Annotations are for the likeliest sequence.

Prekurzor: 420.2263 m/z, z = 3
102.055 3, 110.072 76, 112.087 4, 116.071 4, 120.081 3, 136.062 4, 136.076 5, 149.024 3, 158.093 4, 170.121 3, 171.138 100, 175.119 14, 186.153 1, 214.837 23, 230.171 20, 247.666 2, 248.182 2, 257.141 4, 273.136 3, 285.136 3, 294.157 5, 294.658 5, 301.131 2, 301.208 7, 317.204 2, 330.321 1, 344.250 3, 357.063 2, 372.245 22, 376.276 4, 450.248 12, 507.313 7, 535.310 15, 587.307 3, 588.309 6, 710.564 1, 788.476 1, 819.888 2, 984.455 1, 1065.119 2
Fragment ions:
  175.119 y1+ +R
  450.248 y3+ +FQ
  587.307 y4+ +H
  294.157 y4++
  301.208 b1+ +(+229.16)-A
  372.245 b2+ +A
  535.310 b3+ +Y
  158.093 y1-NH3+
  344.250 a2+
  507.313 a3+
  257.141 int(HF-CO)
  273.136 int(YH-CO)
  285.136 int(HF)
  301.131 int(YH)
  110.072 Imm-H
  112.087 Imm-R-NH3
  120.081 Imm-F
  136.076 Imm-Y
  230.171 tag ion
Call: (+229.16)-AAYHHFQR - confident, 99%
Precursor mass error: +0.1 ppm | Matched intensity: 55% | Bonds covered: 6 of 7 | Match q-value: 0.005 | Protein: Histone deacetylase complex subunit SAP130 (SAP130, Q9H0E3) | Protein positions: 909-916 | Species: Homo sapiens | Order not fixed by the main ion series: F6-Q7

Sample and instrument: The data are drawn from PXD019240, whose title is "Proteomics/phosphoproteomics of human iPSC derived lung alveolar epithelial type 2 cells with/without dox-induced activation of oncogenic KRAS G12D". Sample from Homo sapiens. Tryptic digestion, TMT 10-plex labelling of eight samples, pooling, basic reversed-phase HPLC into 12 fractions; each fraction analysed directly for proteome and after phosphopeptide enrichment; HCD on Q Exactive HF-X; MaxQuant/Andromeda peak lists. Sample conditions: strain: iPSC line with NKX2-1 GFP and SFTPC tdTomato reporters; material: iPSC-derived alveolar epithelial type 2 cells; genotype: doxycycline-inducible KRAS G12D in AAVS1; extract: whole proteome; tmt mix: doxycycline vs vehicle. Digestion was done with trypsin. The data come from Q Exactive HF-X. Peaks come from MaxQuant's processed lists, in which most multiply charged fragments are given as 1+.